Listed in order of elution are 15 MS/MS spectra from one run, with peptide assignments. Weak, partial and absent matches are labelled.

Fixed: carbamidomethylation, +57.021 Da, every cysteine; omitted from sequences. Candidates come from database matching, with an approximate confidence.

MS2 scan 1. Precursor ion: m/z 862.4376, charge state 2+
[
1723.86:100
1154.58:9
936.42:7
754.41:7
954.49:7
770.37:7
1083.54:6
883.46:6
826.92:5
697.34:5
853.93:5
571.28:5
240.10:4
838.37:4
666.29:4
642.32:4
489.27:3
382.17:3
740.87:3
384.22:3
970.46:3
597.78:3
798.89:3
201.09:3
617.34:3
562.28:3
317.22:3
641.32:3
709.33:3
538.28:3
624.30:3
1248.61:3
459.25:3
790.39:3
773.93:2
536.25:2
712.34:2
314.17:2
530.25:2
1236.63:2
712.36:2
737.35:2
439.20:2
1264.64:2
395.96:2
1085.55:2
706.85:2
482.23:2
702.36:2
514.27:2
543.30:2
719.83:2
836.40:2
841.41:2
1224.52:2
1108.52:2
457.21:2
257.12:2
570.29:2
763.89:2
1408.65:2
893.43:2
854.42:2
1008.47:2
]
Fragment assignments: y3 (317.22); y5 (489.27); y7 (754.41); y8 (883.46); y9 (954.49); y10 (1083.54); y11 (1154.58); y15++ (826.92); b3 (314.17); b5 (570.29); b6 (641.32); b7 (770.37); b8 (841.41); b9 (970.46); y12-H2O (1264.64); y13-NH3++ (697.34); b6-NH3 (624.30); precursor-NH3++ (853.93); precursor (1723.86); internal-EQQA (457.21)
Leading candidate: ALEQQAEAEHKGDVAK (very high, 99%)

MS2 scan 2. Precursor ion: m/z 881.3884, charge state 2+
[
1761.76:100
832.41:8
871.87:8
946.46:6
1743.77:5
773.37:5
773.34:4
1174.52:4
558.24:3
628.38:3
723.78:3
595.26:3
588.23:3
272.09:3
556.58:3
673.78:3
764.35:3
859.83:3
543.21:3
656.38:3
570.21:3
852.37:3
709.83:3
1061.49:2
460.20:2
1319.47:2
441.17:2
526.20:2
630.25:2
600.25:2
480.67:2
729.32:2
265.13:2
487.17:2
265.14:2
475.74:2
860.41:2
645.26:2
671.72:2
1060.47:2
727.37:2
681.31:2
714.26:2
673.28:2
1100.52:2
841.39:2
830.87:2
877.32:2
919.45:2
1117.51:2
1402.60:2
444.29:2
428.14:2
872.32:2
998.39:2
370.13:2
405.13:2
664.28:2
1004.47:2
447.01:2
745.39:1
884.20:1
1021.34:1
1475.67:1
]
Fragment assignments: y4 (444.29); y7 (745.39); y8 (832.41); y10 (946.46); y13 (1117.51); y19++ (773.34); y20++ (830.87); b7 (588.23); b8 (645.26); y7-H2O (727.37); y18-NH3++ (729.32); y19-H2O++ (764.35); b6-H2O (441.17); b7-H2O (570.21); precursor (1761.76)
Leading candidate: TDAGGGEGGGGGGSEGDAVVR (high, 90%)

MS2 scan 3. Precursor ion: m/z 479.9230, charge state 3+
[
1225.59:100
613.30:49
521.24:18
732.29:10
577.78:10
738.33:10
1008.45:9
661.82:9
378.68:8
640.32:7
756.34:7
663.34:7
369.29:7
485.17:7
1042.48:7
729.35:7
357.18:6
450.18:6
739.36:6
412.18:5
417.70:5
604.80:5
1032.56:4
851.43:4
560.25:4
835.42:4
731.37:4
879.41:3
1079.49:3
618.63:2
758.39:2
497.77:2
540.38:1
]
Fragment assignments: y6 (756.34); y6++ (378.68); y9++ (521.24); y10++ (577.78); y11 (1225.59); y11++ (613.30); y6-H2O (738.33)
Leading candidate: LVAIGDIHGDYHK (high, 90%)

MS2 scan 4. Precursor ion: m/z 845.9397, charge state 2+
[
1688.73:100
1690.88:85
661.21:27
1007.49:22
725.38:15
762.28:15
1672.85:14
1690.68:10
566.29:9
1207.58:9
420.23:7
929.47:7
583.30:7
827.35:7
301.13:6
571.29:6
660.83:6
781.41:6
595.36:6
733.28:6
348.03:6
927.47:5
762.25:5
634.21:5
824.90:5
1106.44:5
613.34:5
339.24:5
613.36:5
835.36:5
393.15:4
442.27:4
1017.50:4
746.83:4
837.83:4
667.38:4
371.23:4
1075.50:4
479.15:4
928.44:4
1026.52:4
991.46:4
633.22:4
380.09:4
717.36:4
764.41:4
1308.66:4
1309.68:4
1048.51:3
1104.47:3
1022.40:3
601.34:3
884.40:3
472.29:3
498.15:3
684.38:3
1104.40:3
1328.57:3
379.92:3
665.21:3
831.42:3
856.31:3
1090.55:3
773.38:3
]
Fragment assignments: y4 (472.29); y5 (601.34); y7 (773.38); y9 (1007.49); y11 (1207.58); y12++ (660.83); y14++ (781.41); b3 (371.23); b5 (613.36); b10 (1090.55); b7-NH3 (764.41); precursor (1690.88)
Leading candidate: EIKLEAPHGDELPSR (high, 90%)

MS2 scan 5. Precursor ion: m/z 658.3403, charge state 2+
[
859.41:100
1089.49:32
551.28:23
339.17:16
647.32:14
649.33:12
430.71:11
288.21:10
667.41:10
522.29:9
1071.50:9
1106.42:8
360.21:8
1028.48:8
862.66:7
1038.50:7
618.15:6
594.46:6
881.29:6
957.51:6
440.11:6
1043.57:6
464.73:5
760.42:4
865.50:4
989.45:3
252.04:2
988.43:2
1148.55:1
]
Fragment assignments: y2 (288.21); y5 (647.32); y7 (859.41); y8 (988.43); y9 (1089.49); b9 (1028.48); y9-H2O (1071.50); precursor-H2O++ (649.33)
Leading candidate: ILTEPDNNMIR (very high, 99%)

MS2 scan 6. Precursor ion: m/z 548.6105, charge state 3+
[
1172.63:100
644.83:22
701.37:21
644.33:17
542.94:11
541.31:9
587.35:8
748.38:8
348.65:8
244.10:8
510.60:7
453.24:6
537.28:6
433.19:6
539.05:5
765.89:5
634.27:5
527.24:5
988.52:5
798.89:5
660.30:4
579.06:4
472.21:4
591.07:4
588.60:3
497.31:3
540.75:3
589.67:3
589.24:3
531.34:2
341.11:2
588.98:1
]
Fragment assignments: y4 (531.34); y7++ (453.24); y10 (1172.63); y11++ (644.33); y13+++ (510.60); b5 (472.21); precursor-NH3+++ (542.94); y11++ isotope (644.83)
Leading candidate: GGELDPAVCVDSLRR (high, 90%)

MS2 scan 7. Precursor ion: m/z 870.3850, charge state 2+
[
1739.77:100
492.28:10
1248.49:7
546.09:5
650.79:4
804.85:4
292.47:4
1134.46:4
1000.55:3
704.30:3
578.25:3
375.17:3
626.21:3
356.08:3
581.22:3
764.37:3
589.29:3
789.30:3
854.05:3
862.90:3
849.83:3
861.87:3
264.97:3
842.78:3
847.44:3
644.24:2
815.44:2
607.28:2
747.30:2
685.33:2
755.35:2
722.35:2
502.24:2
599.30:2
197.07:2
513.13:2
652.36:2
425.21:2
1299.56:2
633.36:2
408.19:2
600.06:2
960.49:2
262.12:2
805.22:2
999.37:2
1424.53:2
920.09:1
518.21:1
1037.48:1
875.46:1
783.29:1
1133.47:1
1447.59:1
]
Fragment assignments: y4 (492.28); b4 (502.24); b6 (704.30); b9 (1133.47); b10 (1248.49); y5-H2O (589.29); y9-NH3 (1134.46); precursor-NH3++ (861.87); precursor (1739.77)
Leading candidate: [Gln->pyro-Glu]-QRYASDWENDPTFK (high, 90%)

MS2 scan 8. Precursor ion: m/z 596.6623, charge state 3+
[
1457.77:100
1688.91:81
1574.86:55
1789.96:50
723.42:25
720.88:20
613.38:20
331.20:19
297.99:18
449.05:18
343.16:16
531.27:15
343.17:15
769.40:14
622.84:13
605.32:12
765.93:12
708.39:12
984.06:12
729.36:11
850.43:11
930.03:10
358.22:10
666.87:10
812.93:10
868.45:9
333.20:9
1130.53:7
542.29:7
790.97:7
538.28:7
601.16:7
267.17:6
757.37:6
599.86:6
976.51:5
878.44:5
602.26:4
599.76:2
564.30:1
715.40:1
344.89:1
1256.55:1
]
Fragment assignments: y3 (331.20); y8 (976.51); y11++ (666.87); y12++ (723.42); y13 (1574.86); y14 (1688.91); b3 (343.16); b12 (1457.77); b5-NH3 (538.28); b6-H2O++ (333.20); b12-NH3++ (720.88); b13-NH3++ (769.40); b14-NH3++ (812.93)
Leading candidate: VNEIVKEVFQRDPSK (high, 90%)

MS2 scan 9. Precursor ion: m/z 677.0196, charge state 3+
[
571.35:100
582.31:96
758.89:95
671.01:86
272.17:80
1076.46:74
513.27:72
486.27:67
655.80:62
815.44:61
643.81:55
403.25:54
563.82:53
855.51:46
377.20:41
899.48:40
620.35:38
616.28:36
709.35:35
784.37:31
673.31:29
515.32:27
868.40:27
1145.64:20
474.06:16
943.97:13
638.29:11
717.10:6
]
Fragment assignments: y4 (515.32); y13++ (758.89); y14++ (815.44); y16++ (943.97); b5 (513.27); b12++ (643.81); precursor-H2O+++ (671.01)
Leading candidate: AAEQLAKEGIDCEVINLR (high, 90%)

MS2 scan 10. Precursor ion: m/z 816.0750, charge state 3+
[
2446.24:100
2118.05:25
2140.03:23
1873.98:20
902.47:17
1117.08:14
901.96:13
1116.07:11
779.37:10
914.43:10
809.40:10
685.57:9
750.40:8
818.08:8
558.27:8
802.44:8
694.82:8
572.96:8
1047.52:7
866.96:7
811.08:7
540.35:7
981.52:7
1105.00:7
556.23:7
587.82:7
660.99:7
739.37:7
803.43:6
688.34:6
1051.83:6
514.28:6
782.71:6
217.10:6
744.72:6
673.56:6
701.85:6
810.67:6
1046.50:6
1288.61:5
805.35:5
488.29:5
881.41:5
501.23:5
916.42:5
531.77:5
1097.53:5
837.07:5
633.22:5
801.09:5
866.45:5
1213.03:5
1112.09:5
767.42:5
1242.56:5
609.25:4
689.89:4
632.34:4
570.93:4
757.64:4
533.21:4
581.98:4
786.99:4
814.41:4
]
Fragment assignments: y7 (779.37); y11++ (587.82); y16++ (802.44); y17++ (866.45); y18++ (901.96); y19 (1873.98); y21 (2118.05); y22++ (1116.07); b9 (914.43); b5-NH3 (556.23); precursor (2446.24)
Leading candidate: TNLDEAAQATGLSKPAVSADLMSR (high, 90%)

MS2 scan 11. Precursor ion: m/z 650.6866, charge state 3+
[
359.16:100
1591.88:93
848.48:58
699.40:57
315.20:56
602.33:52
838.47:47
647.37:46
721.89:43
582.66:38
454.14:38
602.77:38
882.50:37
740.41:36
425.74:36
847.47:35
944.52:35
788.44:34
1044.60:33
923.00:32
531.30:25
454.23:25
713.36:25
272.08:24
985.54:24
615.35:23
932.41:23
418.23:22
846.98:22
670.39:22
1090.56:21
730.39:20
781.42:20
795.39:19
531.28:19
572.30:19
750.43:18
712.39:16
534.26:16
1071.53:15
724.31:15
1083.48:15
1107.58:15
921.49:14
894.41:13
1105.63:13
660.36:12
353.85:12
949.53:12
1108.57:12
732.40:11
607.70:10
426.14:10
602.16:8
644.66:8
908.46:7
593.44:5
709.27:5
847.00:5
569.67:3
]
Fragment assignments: y5 (602.33); y6 (730.39); y8 (944.52); y11++ (647.37); y15++ (846.98); y16++ (882.50); b4 (359.16); b11 (1107.58); y6-NH3 (713.36); y15-NH3++ (838.47); b11-NH3 (1090.56)
Leading candidate: DAATIQGHLVTLQALQDR (very high, 99%)

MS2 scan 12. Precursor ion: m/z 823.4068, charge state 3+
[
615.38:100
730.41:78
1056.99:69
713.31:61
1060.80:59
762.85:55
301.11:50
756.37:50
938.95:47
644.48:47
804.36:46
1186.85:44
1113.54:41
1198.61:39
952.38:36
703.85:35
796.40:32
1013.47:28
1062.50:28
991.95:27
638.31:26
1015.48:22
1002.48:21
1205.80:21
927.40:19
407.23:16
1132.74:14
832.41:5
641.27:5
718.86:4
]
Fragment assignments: y5 (615.38); y6 (730.41); y17++ (1013.47); y18++ (1056.99); y19++ (1113.54); b16++ (927.40); b14-H2O++ (804.36)
Leading candidate: ELLSM[Oxidation]EEMNTKDTSLDQLLNK (low, 45%) or ELLSMEEM[Oxidation]NTKDTSLDQLLNK (low, 40%)

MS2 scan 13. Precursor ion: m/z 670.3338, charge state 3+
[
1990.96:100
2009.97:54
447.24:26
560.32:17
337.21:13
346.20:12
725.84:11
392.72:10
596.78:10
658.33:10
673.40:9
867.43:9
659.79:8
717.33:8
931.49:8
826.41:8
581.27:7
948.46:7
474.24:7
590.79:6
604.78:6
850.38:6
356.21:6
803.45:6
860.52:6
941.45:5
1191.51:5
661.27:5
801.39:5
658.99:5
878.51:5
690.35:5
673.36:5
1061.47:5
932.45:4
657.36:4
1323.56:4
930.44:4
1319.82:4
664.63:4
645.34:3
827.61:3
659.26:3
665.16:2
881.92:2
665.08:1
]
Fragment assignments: y4 (447.24); y5 (560.32); y6 (673.40); y6++ (337.21); y8 (931.49); y15++ (867.43); b8++ (474.24); y7-H2O++ (392.72); y16-NH3++ (932.45); b7-NH3 (801.39); b8-NH3 (930.44); b9-NH3 (1061.47); b11-H2O++ (659.79)
Leading candidate: QFASRLDEMEELLTGNR (high, 90%)

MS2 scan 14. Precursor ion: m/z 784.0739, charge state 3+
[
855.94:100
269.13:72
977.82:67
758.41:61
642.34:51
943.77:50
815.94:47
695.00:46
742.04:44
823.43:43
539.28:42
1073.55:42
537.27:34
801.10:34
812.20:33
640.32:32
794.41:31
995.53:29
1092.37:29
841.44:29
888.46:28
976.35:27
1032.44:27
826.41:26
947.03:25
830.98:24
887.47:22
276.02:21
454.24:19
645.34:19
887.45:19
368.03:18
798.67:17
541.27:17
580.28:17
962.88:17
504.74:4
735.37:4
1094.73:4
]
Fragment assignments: y6 (645.34); y7 (758.41); y8 (887.45); y9 (1073.55); y9++ (537.27); y16++ (855.94); b5 (454.24); b6 (541.27); b9 (794.41)
Leading candidate: AAVDPSVPGGVIDVWELEAAAQR (high, 90%)

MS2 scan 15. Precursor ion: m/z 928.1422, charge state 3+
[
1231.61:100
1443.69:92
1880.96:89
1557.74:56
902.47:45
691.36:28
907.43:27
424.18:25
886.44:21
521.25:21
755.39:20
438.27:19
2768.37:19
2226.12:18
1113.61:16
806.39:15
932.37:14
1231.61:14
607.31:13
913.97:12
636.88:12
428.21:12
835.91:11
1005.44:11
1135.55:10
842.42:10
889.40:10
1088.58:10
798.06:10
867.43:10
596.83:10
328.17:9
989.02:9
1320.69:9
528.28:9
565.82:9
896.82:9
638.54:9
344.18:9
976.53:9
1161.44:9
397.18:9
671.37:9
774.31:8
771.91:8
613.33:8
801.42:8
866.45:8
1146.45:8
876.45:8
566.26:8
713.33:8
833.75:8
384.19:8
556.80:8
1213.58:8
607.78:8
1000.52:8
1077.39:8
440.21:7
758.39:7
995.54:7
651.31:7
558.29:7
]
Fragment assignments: y4 (521.25); y6 (691.36); y7 (806.39); y8 (907.43); y11 (1231.61); y13 (1443.69); y14 (1557.74); y15++ (835.91); y17 (1880.96); y20 (2226.12); b7 (755.39); b8 (902.47); y11-H2O++ (607.31); internal-TLE (344.18); internal-NPDP (424.18); internal-PIIN (438.27)
Leading candidate: VTLENPTFPIINPDPNITDAVTNMR (high, 90%)

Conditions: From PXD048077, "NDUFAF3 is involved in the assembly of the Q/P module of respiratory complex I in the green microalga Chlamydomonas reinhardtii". The biological source of the sample is Chlamydomonas reinhardtii. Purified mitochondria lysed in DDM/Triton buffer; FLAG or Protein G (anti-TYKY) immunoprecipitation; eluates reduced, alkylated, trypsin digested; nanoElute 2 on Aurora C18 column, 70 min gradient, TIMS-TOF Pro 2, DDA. Experimental condition: material: purified mitochondria; extract: immunoprecipitation eluate. Peptides were produced with trypsin as the protease. Instrument | Q Exactive.